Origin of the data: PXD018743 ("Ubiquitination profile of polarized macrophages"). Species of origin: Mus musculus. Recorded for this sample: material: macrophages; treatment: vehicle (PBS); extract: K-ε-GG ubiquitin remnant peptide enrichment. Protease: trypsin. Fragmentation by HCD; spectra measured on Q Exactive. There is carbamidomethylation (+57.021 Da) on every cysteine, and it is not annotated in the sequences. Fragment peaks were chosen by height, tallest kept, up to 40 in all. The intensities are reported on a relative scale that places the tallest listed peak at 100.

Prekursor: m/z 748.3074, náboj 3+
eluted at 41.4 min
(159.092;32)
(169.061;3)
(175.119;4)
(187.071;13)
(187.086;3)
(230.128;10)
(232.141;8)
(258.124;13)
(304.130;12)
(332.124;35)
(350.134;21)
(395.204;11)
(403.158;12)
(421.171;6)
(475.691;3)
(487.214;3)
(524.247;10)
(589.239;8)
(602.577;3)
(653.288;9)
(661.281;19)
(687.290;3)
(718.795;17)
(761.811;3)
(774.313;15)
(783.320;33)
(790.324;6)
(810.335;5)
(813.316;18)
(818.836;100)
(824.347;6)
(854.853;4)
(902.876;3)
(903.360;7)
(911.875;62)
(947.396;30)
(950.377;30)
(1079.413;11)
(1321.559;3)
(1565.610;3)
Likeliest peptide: EGYAWAEDK[+114.0429]EHCEEYGR
Certainty: 99%
Formula: C95H131N27O35S
Protein match: RNA-splicing ligase RtcB homolog (Rtcb, Q99LF4)
Precursor neutral mass: 2241.900 Da
Assigned peaks: 159.09: Imm-W; 169.06: b2-18; 175.12: y1; 187.07: b2; 230.13: AW-28 internal; 232.14: y2; 258.12: AW internal; 332.12: b3-18; 350.13: b3; 395.20: y3; 403.16: b4-18; 421.17: b4; 475.69: y7(2+); 487.21: EDK[+114.0429] internal; 524.25: y4; 589.24: b5-18; 653.29: y5; 661.28: y9(2+); 718.80: y10(2+); 774.31: y11-18(2+); 783.32: y11(2+); 813.32: y6; 818.84: y12(2+); 902.88: y13-18(2+); 903.36: y13-17(2+); 911.88: y13(2+); 947.40: y14(2+); 950.38: y7; 1079.41: y8; 1321.56: y9